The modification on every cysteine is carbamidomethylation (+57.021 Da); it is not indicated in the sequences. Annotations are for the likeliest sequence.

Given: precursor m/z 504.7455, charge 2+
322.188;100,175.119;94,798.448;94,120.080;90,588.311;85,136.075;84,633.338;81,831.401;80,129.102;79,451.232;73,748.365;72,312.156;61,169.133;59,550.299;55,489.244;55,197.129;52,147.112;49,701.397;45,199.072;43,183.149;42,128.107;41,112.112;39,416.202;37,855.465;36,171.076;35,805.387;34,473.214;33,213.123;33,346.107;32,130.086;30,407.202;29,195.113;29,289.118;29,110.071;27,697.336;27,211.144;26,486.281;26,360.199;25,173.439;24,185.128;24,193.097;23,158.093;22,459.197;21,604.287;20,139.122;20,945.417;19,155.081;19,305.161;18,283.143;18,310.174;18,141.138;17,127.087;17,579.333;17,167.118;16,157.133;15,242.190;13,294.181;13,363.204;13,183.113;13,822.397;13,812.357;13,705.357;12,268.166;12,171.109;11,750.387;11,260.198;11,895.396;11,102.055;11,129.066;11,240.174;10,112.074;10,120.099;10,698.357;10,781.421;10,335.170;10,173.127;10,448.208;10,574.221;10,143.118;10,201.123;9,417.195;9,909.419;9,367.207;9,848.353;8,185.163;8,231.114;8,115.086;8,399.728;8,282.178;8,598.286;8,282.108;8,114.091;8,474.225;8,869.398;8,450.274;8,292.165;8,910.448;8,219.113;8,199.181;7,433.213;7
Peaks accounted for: none made
Likeliest peptide: unidentified
Observed mass: 1007.476 Da

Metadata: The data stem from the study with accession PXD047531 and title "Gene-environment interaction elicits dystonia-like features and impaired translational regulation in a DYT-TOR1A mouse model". The analysed material came from Mus musculus. Conditions of this sample: material: cerebral cortex; treatment: naive (no nerve injury); fraction: 5. The protease here was trypsin. The fragmentation method was HCD, and the measurements were made on Orbitrap Fusion.